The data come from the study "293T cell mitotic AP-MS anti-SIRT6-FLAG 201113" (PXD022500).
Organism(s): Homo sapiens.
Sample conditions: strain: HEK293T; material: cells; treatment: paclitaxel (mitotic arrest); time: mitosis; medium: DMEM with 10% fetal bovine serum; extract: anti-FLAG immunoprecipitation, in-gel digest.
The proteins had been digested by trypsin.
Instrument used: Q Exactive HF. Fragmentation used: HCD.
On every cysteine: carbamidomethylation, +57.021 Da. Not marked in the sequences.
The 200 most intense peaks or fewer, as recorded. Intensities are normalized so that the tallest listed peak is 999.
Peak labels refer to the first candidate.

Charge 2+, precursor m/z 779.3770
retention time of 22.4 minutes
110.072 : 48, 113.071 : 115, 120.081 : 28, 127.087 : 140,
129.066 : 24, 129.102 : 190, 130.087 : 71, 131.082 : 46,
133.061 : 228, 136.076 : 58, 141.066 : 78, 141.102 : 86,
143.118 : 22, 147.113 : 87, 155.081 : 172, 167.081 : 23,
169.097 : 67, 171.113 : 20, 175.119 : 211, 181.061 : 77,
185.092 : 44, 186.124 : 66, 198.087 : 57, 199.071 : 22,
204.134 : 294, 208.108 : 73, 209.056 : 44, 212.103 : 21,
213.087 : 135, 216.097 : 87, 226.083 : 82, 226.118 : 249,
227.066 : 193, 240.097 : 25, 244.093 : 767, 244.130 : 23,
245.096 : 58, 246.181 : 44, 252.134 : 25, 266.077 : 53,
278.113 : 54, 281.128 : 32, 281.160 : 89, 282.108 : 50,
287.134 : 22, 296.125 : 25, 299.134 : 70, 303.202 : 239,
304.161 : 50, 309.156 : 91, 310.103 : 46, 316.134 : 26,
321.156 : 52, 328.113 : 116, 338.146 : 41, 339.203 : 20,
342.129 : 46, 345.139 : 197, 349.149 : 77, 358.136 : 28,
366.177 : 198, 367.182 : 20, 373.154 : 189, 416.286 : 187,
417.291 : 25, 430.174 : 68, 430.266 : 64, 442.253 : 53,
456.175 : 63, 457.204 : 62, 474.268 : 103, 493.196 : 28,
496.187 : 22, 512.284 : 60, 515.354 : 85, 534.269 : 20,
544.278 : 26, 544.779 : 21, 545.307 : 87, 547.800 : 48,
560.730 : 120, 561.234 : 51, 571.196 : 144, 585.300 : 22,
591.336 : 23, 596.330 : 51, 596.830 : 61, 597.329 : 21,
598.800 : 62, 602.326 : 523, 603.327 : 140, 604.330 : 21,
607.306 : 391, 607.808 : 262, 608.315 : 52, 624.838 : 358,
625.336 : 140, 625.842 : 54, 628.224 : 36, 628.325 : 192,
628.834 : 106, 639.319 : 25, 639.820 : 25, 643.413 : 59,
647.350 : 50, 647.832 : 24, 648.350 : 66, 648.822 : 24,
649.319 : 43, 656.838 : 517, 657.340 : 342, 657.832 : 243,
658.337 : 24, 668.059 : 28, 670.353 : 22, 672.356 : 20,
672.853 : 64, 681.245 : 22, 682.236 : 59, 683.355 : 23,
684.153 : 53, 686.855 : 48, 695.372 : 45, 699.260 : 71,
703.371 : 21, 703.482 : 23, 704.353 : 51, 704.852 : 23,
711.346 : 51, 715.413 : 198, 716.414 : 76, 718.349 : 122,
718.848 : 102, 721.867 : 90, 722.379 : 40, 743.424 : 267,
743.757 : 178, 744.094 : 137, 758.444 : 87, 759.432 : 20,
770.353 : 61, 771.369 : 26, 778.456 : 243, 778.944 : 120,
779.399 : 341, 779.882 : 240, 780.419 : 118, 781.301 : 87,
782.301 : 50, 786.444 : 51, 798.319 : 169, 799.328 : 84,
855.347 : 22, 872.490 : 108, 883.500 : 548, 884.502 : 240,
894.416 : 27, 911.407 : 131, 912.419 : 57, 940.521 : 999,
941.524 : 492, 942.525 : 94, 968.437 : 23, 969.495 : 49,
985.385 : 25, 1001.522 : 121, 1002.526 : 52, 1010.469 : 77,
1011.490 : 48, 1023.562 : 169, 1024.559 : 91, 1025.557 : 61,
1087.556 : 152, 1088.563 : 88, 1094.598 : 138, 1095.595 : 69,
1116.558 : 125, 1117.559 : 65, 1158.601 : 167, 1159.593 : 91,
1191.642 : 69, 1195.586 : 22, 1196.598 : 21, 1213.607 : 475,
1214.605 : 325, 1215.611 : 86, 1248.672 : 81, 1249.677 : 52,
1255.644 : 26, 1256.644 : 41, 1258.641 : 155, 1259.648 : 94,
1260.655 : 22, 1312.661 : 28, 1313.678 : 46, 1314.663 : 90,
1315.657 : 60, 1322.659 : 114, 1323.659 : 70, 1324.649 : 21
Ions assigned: none made
Ranking: no peptide assigned
Neutral mass: 1556.739 Da